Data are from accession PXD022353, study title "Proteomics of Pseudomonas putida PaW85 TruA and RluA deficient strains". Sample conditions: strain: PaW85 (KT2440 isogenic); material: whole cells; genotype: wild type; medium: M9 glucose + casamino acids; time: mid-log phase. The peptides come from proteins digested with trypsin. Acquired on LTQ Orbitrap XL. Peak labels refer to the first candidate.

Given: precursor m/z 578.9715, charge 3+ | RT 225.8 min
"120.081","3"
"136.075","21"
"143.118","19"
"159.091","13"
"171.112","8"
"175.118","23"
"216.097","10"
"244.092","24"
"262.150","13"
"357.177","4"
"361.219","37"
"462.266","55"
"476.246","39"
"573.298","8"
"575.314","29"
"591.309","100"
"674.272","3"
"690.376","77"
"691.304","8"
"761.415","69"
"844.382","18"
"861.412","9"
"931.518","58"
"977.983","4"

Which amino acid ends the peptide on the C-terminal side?
Arginine, i.e. R.

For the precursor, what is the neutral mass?
Using (m/z − 1.00728) × 3, the mass is 1733.893 Da.

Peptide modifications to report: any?
No, none.

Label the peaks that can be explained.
{"y1 +R": 175.12, "y2 +S": 262.15, "y3 +V": 361.22, "y4 +T": 462.27, "y5 +E": 591.31, "y6 +V": 690.38, "y7 +A": 761.42, "y9 +GL": 931.52, "b2 +NE": 244.09, "b3 +I": 357.18, "b6 +GNY": 691.30, "b8 +LG": 861.41, "b6-NH3": 674.27, "b8-NH3": 844.38, "a2": 216.10, "parent-NH3 3+": 573.30, "int IG-CO": 143.12, "int IG": 171.11, "immonium Y": 136.08}

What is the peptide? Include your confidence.
NEIGNYLGLAVETVSR
How sure: confident, 99%

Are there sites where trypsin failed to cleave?
No.

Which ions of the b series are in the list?
b2, b3, b6 and b8.

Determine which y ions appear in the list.
y1, y2, y3, y4, y5, y6, y7 and y9.

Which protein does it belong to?
DNA-binding transcriptional dual regulator (fnrA, Q88F34), residues 193 to 208.